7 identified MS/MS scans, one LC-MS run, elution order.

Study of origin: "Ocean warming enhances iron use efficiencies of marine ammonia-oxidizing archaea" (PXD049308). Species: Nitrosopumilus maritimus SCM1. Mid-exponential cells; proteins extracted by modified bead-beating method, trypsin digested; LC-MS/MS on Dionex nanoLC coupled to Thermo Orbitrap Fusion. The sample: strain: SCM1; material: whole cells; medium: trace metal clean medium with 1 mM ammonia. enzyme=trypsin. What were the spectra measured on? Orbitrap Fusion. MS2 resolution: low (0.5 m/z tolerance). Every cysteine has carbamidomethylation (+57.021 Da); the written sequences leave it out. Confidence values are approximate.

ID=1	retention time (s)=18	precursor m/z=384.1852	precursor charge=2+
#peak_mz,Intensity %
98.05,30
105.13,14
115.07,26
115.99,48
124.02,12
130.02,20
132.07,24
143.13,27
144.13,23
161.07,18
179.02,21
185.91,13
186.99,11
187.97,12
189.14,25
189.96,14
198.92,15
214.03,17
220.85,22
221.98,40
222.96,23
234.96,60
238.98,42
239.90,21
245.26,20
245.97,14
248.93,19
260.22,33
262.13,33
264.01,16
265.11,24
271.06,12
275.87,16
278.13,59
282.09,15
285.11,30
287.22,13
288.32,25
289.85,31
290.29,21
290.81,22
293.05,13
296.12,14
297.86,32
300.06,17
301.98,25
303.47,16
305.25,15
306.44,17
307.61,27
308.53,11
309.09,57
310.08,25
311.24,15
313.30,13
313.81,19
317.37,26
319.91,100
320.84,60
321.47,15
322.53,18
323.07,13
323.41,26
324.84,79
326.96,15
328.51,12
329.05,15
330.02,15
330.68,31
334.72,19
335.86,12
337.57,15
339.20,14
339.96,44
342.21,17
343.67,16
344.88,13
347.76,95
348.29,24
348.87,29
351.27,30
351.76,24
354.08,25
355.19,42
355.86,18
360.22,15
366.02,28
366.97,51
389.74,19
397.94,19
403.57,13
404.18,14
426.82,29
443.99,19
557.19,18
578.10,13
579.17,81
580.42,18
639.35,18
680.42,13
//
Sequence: STSDVMK
Estimated probability: 90%
Also possible: none found
Calculated mass: 766.3531 Da
Share of listed intensity explained: 9%
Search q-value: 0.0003
Neutral mass: 766.356 Da
Explained peaks:
| m/z | ion |
|---|---|
| 579.17 | y5 |
| 278.13 | y2 |
| 260.22 | y2-H2O |
| 189.14 | b2 |
| 161.07 | a2 |
| 680.42 | y6 |

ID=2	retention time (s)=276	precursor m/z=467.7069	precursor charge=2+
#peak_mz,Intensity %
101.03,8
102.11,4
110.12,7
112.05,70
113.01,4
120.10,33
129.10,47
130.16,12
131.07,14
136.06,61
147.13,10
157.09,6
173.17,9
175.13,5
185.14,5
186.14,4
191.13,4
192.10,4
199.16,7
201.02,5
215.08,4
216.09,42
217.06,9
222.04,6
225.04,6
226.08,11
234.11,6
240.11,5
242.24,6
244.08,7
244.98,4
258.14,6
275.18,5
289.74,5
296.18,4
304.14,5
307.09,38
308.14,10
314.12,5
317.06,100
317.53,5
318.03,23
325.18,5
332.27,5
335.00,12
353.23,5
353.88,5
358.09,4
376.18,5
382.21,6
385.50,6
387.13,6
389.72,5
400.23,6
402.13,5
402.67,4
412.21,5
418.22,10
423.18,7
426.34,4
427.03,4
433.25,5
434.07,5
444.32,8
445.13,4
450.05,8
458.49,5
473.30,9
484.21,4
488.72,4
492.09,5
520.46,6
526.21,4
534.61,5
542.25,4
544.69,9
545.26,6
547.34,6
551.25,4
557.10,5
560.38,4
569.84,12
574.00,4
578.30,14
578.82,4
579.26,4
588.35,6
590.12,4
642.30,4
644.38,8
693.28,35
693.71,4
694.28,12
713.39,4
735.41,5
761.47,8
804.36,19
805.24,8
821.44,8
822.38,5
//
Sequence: LQDCNER
Estimated probability: 90%
Also possible: none found
Calculated mass: 933.3974 Da
Share of listed intensity explained: 12%
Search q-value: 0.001
Neutral mass: 933.399 Da
Explained peaks:
| m/z | ion |
|---|---|
| 693.28 | y5 |
| 804.36 | y6-NH3 |
| 578.30 | y4 |
| 418.22 | y3 |
| 805.24 | y6-NH3 iso1 |
| 821.44 | y6 |
| 242.24 | b2 |
| 225.04 | b2-NH3 |
| 175.13 | y1 |
| 304.14 | y2 |
| 822.38 | y6 iso1 |

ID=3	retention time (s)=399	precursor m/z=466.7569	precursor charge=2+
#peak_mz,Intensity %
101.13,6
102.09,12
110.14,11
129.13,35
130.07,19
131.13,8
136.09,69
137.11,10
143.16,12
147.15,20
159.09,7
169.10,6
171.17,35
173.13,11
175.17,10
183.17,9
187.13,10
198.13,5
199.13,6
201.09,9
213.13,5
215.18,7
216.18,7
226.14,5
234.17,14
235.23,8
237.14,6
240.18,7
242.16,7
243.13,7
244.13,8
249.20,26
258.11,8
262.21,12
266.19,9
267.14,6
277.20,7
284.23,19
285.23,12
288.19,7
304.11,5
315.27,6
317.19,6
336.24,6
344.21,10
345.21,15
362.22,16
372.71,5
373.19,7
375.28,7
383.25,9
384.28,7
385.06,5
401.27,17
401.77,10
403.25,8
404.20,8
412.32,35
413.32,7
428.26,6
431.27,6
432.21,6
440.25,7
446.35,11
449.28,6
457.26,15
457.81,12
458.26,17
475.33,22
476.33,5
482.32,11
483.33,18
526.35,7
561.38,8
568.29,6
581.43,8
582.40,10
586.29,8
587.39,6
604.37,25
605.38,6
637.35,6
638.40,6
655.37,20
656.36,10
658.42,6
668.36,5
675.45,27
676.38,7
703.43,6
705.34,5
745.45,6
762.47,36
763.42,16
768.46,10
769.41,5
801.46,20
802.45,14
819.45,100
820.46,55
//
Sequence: IGSAELQSK
Estimated probability: 99%
Also possible: none found
Calculated mass: 931.4975 Da
Share of listed intensity explained: 43%
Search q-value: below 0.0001
Neutral mass: 931.499 Da
Explained peaks:
| m/z | ion |
|---|---|
| 819.45 | y8 |
| 820.46 | y8 iso1 |
| 762.47 | y7 |
| 129.13 | y1-H2O |
| 171.17 | b2 |
| 675.45 | y6 |
| 604.37 | y5 |
| 475.33 | y4 |
| 801.46 | y8-H2O |
| 147.15 | y1 |
| 763.42 | y7 iso1 |
| 362.22 | y3 |
| 345.21 | y3-NH3 |
| 457.26 | y4-H2O |
| 234.17 | y2 |
| 143.16 | a2 |
| 457.81 | parent-H2O++ |
| 344.21 | y3-H2O |
| 768.46 | b8-H2O |
| 586.29 | y5-H2O |
| 258.11 | b3 |
| 676.38 | y6 iso1 |
| 440.25 | b5-H2O |
| 240.18 | b3-H2O |
| 745.45 | y7-NH3 |
| 605.38 | y5 iso1 |
| 658.42 | y6-NH3 |
| 476.33 | y4 iso1 |

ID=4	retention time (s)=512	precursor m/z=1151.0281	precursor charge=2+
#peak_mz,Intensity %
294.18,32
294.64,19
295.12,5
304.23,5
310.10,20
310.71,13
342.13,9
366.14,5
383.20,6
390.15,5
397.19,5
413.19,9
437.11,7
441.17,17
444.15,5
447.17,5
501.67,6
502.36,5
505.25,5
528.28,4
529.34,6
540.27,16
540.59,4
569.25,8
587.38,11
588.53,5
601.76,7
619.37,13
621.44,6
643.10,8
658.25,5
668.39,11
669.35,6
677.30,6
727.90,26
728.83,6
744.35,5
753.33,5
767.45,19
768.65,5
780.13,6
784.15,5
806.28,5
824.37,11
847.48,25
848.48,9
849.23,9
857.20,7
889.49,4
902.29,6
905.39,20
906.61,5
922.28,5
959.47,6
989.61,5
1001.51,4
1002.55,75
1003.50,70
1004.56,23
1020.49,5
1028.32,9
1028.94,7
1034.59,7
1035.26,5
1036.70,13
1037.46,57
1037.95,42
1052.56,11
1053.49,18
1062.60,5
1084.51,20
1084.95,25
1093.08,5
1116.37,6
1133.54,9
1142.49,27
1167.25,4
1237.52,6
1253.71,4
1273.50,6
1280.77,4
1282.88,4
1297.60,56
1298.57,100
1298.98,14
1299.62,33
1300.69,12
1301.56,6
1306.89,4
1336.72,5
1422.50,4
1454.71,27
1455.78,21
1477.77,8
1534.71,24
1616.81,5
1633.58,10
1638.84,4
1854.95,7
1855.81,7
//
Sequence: VKPEDVVGPGSSQNEDSEGKQD
Estimated probability: 99%
Also possible: none found
Calculated mass: 2300.0404 Da
Share of listed intensity explained: 17%
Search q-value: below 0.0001
Neutral mass: 2300.042 Da
Explained peaks:
| m/z | ion |
|---|---|
| 1037.46 | y20++ |
| 1534.71 | y15 |
| 1084.51 | b21++ |
| 767.45 | b7 |
| 668.39 | b6 |
| 824.37 | b8 |
| 1633.58 | y16 |
| 1477.77 | y14 |
| 569.25 | b5 |
| 1854.95 | b18 |
| 437.11 | b4-NH3 |
| 1855.81 | b18 iso1 |
| 669.35 | b6 iso1 |
| 768.65 | b7 iso1 |
| 390.15 | y3 |
| 1616.81 | y16-NH3 |
| 447.17 | y4 |
| 1280.77 | b13 |
| 889.49 | y8-H2O |
| 1638.84 | b16 |

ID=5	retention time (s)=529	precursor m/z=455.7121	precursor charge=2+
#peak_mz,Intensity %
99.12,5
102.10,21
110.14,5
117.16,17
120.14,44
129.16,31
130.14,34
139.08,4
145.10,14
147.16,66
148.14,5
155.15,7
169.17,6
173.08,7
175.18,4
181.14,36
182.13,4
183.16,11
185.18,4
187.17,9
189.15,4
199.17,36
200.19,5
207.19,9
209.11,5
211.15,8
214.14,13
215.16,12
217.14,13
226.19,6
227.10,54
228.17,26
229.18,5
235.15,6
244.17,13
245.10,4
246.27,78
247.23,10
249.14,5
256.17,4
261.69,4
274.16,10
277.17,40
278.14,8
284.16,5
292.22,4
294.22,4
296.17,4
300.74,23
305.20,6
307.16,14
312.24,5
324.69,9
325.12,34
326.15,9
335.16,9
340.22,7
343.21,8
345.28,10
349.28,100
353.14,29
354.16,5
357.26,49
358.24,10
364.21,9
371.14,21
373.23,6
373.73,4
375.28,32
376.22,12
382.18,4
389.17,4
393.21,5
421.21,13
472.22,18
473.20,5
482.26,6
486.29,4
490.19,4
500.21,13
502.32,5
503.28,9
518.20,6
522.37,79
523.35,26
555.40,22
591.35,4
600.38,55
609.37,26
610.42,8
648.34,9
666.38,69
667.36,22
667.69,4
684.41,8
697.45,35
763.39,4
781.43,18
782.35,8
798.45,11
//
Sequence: EDGSFEVK
Estimated probability: 99%
Also possible: none found
Calculated mass: 909.4080 Da
Share of listed intensity explained: 40%
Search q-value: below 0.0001
Neutral mass: 909.410 Da
Explained peaks:
| m/z | ion |
|---|---|
| 522.37 | y4 |
| 246.27 | y2 |
| 666.38 | y6 |
| 147.16 | y1 |
| 227.10 | b2-H2O |
| 120.14 | Imm-F |
| 375.28 | y3 |
| 129.16 | y1-H2O |
| 523.35 | y4 iso1 |
| 609.37 | y5 |
| 667.36 | y6 iso1 |
| 102.10 | a1 |
| 371.14 | b4-H2O |
| 781.43 | y7 |
| 217.14 | a2 |
| 274.16 | a3 |
| 648.34 | y6-H2O |
| 782.35 | y7 iso1 |
| 610.42 | y5 iso1 |
| 518.20 | b5-H2O |
| 284.16 | b3-H2O |
| 763.39 | y7-H2O |
| 591.35 | y5-H2O |
| 389.17 | b4 |

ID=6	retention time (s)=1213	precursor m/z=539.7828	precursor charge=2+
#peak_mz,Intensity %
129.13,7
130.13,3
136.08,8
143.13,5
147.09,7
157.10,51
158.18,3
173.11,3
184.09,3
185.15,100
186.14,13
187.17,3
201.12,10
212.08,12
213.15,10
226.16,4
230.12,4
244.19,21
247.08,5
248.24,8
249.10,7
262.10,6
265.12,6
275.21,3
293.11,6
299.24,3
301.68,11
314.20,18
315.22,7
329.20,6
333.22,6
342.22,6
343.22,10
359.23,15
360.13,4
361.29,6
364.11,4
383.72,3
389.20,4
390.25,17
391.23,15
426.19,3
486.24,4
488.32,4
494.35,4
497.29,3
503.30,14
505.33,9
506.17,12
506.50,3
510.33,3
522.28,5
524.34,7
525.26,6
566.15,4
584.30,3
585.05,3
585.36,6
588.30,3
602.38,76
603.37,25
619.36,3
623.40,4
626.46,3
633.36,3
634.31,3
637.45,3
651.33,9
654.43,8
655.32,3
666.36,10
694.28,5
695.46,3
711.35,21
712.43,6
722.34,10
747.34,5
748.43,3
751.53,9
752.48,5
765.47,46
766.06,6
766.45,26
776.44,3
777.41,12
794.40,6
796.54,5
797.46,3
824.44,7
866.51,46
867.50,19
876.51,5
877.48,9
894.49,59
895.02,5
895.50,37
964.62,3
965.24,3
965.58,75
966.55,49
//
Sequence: IAEYPNFPK
Estimated probability: 99%
Also possible: none found
Calculated mass: 1077.5495 Da
Share of listed intensity explained: 51%
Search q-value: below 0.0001
Neutral mass: 1077.551 Da
Explained peaks:
| m/z | ion |
|---|---|
| 185.15 | b2 |
| 602.38 | y5 |
| 965.58 | y8 |
| 894.49 | y7 |
| 157.10 | a2 |
| 966.55 | y8 iso1 |
| 765.47 | y6 |
| 603.37 | y5 iso1 |
| 244.19 | y2 |
| 314.20 | b3 |
| 391.23 | y3 |
| 301.68 | y5++ |
| 877.48 | y7-NH3 |
| 505.33 | y4 |
| 136.08 | Imm-Y |
| 129.13 | y1-H2O |
| 147.09 | y1 |
| 585.36 | y5-NH3 |
| 876.51 | y7-H2O |
| 226.16 | y2-H2O |
| 488.32 | y4-NH3 |

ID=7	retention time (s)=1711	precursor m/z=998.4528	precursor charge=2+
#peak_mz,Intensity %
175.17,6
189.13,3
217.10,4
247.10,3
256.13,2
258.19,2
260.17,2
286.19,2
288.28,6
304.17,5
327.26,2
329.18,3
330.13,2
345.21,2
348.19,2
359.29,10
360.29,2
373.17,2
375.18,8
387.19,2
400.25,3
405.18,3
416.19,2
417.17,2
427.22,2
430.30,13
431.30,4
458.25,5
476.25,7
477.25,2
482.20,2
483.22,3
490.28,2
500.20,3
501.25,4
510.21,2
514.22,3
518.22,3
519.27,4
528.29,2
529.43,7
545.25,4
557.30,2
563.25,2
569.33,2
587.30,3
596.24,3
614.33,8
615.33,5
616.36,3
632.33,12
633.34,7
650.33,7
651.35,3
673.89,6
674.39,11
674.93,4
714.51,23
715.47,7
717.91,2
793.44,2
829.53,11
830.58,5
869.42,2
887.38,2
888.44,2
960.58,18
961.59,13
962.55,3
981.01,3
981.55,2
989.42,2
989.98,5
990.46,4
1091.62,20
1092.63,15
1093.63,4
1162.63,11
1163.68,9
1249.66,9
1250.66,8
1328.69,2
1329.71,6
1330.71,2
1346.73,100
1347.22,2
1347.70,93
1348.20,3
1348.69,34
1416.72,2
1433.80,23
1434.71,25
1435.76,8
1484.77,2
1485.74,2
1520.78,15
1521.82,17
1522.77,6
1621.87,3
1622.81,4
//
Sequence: AGMDTSSPSAMMDGQVAAIR
Estimated probability: 99%
Also possible: none found
Calculated mass: 1994.8860 Da
Share of listed intensity explained: 60%
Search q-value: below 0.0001
Neutral mass: 1994.891 Da
Explained peaks:
| m/z | ion |
|---|---|
| 1346.73 | y13 |
| 1434.71 | y14 iso1 |
| 714.51 | y7 |
| 1433.80 | y14 |
| 1091.62 | y10 |
| 960.58 | y9 |
| 1521.82 | y15 iso1 |
| 1520.78 | y15 |
| 1092.63 | y10 iso1 |
| 430.30 | y4 |
| 961.59 | y9 iso1 |
| 632.33 | b7-H2O |
| 1162.63 | y11 |
| 829.53 | y8 |
| 359.29 | y3 |
| 1249.66 | y12 |
| 1163.68 | y11 iso1 |
| 375.18 | b4 |
| 1250.66 | y12 iso1 |
| 476.25 | b5 |
| 715.47 | y7 iso1 |
| 650.33 | b7 |
| 529.43 | y5 |
| 175.17 | y1 |
| 673.89 | y13++ |
| 288.28 | y2 |
| 1329.71 | y13-NH3 |
| 830.58 | y8 iso1 |
| 458.25 | b5-H2O |
| 431.30 | y4 iso1 |
| 1622.81 | y16 iso1 |
| 545.25 | b6-H2O |
| 651.35 | b7 iso1 |
| 1621.87 | y16 |
| 1330.71 | y13-NH3 iso1 |
| 563.25 | b6 |
| 887.38 | b10-H2O |
| 1328.69 | y13-H2O |
| 360.29 | y3 iso1 |
| 1416.72 | y14-NH3 |
| 260.17 | b3 |
| 477.25 | b5 iso1 |